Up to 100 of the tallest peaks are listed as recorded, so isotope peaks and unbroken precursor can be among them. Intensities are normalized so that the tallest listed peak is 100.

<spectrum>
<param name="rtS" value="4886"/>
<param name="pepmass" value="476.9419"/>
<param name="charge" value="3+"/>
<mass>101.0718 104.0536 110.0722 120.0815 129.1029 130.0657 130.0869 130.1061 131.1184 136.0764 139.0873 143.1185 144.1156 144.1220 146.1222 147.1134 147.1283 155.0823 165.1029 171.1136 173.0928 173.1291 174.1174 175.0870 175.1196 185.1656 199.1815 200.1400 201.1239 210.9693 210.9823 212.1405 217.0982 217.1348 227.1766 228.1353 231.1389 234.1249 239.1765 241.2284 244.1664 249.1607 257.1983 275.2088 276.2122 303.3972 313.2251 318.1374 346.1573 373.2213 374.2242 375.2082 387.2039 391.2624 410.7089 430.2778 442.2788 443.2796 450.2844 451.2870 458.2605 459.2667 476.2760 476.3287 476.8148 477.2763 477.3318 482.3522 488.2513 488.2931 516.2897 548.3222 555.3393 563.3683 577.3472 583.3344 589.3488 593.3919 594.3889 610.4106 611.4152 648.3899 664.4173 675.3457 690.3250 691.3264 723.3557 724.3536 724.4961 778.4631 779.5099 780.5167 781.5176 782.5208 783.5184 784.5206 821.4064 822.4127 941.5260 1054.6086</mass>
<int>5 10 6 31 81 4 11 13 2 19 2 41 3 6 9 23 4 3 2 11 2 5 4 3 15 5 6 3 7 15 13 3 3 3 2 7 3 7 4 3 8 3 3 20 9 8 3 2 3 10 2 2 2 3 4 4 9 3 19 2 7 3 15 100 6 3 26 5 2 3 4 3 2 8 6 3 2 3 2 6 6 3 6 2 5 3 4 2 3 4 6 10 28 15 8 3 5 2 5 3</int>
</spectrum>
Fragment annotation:
120.0815: immonium F
450.2844: y3
136.0764: immonium Y
175.1196: y1
104.0536: immonium M
563.3683: y4
577.3472: y9++
664.4173: y5
941.5260: y7
778.4631: y6
488.2931: b4
1054.6086: y8
217.1348: y3-NH3++
212.1405: b2-CH4SO
375.2082: b3
451.2870: y3 iso1
Sequence: M(+15.99)KVIYNTLFKR (prob. 0.99)
Mods: oxidation on M1
Cleavages seen: 8 of 10
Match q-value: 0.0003
Measured neutral mass: 1427.804 Da
Residues whose order the peaks leave open: M1-K2, F9-K10

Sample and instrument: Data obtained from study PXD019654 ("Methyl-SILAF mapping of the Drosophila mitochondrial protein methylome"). Taxon: Drosophila melanogaster. Proteins were proteolysed with trypsin. Frag. method: HCD.